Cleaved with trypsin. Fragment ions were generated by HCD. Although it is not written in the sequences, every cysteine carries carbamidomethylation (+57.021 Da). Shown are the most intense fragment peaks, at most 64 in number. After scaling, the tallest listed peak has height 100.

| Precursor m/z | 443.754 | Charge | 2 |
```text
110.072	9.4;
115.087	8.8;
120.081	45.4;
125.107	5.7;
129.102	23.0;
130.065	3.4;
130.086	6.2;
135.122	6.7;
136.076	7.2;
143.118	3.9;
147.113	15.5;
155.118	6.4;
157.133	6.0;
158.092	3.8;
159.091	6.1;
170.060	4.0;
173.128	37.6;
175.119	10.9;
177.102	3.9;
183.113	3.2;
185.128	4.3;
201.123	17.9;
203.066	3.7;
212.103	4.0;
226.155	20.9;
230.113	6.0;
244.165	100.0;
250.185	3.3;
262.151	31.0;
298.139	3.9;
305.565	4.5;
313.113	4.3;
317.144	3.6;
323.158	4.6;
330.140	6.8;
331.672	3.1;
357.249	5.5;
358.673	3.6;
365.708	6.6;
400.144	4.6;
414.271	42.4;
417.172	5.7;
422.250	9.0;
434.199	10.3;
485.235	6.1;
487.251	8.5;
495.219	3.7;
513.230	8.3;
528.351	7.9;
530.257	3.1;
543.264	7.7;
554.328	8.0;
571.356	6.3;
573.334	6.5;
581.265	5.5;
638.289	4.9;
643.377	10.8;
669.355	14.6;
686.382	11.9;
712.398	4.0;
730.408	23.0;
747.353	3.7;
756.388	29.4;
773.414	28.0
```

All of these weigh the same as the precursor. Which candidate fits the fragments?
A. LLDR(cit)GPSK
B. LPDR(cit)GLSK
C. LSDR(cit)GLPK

C. b and y ions that find a matching peak: 2 for A, 2 for B and 9 for C.

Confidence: 90%
Annotation:
y1 147.113
y2 244.165
y3 357.249
y4 414.271
y5 571.356
y6 686.382
y7 773.414
b2 201.123
b5 530.257
y1-H2O 129.102
y1-NH3 130.086
y2-H2O 226.155
y5-NH3 554.328
y6-NH3 669.355
y7-NH3 756.388
b2-H2O 183.113
b3-H2O 298.139
b5-NH3 513.230
a2 173.128
internal SD 203.066
internal DR(cit)G 330.140
internal SDR(cit)G 417.172